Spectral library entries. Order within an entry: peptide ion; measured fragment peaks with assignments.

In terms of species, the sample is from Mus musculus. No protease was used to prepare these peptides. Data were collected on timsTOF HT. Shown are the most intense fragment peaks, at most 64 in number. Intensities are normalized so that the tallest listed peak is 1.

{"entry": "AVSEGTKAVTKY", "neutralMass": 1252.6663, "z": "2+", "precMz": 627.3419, "peak_mz": [138.730,319.840,358.207,376.212,379.234,388.790,392.231,405.736,419.256,430.238,503.295,506.278,507.792,509.235,542.281,542.295,542.790,542.804,543.293,546.312,559.322,560.340,561.015,571.253,574.285,574.293,581.338,591.831,592.365,592.823,595.809,604.302,609.819,610.901,616.338,617.796,619.356,623.098,624.393,645.370,669.398,683.741,708.443,709.424,709.949,745.386,756.393,773.358,776.394,843.455,849.503,864.480,865.555,867.496,870.431,886.968,902.497,944.504,946.517,1005.574,1083.550,1083.582,1084.573,1085.574], "rel_int": [0.193,0.173,0.173,0.268,0.287,0.203,0.307,0.391,0.446,0.238,0.342,0.208,0.183,0.248,0.485,0.332,0.401,0.416,0.807,0.208,0.218,0.248,0.416,0.386,0.792,0.604,0.312,0.282,0.287,0.401,0.218,0.248,0.342,0.391,0.178,0.391,0.307,0.277,0.510,0.208,0.277,0.297,0.465,0.297,0.322,0.238,0.178,0.183,0.193,1.000,0.188,0.198,0.193,0.213,0.193,0.357,0.376,0.178,0.228,0.183,0.228,0.193,0.193,0.302], "ann": ["","","","","","","","y7++","","","","","","","y10++","","","","","","","","","","","","y5","y11++","","","","","","","","","","","","","","","","y6","","","","","","b9","","","","y8","","","","b10","","","","y10","",""]}
Confidence in the match: very strong

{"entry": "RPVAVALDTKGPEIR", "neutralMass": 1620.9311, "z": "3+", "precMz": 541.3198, "peak_mz": [242.670,271.178,283.150,284.122,288.203,297.688,308.158,316.697,340.186,340.829,341.700,350.212,384.228,400.733,412.242,424.268,439.272,449.210,449.742,458.756,495.341,496.302,514.300,514.791,515.314,521.638,523.336,525.973,526.975,527.320,529.312,529.981,535.312,535.324,550.310,554.296,554.832,566.377,567.371,571.321,575.268,577.371,594.372,594.394,595.362,653.892,679.463,680.457,699.417,707.456,709.462,724.361,750.500,800.462,800.474,811.397,822.480,822.498,823.495,879.500,915.480,915.495,916.499,923.530], "rel_int": [0.036,0.026,0.033,0.031,0.101,0.033,0.031,0.028,0.027,0.045,0.060,0.079,0.024,0.182,0.027,0.065,0.033,0.025,0.045,0.026,0.031,0.033,0.229,0.078,0.026,0.030,0.198,0.026,0.058,0.039,0.057,0.025,0.122,0.051,0.032,0.063,0.086,0.040,0.031,1.000,0.034,0.041,0.409,0.036,0.026,0.033,0.083,0.040,0.153,0.150,0.040,0.024,0.038,0.032,0.058,0.037,0.353,0.040,0.120,0.031,0.047,0.033,0.046,0.117], "ann": ["","y2-NH3","","","y2","b6++","","","PEI internal","","y6-NH3++","y6++","TKGP internal","y7++","","b4","","","y8-NH3++","","a5","","y4","y9++","","","b5","","","","","","parent-H2O+++","","y10++","y5-NH3","b11++","a6","","y5","","","b6","","","","a7","","y6","b7","","","","y7","","","b8","","","","","y8","","b9"]}
Confidence in the match: very strong